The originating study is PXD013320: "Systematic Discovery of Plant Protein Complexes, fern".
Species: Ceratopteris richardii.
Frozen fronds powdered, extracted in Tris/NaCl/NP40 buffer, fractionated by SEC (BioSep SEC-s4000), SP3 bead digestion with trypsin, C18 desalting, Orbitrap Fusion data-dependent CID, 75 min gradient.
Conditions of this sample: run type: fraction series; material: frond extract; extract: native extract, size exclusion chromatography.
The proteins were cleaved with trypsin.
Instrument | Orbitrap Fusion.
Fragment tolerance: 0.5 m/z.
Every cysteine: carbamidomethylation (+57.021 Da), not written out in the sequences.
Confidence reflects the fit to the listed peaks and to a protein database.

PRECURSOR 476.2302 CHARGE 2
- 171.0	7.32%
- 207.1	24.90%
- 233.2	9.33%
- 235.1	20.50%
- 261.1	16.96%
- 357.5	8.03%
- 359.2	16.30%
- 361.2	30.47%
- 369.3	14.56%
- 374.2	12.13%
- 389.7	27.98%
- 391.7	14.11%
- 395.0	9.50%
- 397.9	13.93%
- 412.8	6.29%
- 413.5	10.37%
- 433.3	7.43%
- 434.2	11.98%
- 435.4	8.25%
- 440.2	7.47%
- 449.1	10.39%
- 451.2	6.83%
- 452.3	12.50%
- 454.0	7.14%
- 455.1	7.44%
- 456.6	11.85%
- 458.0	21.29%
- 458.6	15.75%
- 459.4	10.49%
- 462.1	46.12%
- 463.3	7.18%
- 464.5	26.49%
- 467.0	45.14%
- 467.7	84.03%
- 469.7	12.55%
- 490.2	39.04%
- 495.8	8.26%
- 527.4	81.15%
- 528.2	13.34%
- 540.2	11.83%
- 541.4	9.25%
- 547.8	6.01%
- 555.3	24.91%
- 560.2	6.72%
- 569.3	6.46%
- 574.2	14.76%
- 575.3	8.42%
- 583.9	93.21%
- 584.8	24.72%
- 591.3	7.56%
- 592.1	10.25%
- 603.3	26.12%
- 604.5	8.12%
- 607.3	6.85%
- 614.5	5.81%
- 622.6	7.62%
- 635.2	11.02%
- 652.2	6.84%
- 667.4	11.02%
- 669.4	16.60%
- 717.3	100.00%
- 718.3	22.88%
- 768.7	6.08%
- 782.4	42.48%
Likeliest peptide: SFNLEGER
How sure: highly likely
Modified residues: none | Formula: C40H62N12O15 | Error: +0.1 ppm | Matched intensity: 32% | Backbone bonds with an ion: 4 of 7 | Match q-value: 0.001
Fragment annotation:
- y6, 717.3
- p-H2O 2+, 467.7
- y4, 490.2
- y3, 361.2
- y5, 603.3
- a2, 207.1
- y6 13C, 718.3
- b2, 235.1
- y6 2+, 359.2
- b5-NH3, 574.2
- y5 13C, 604.5
- b5, 591.3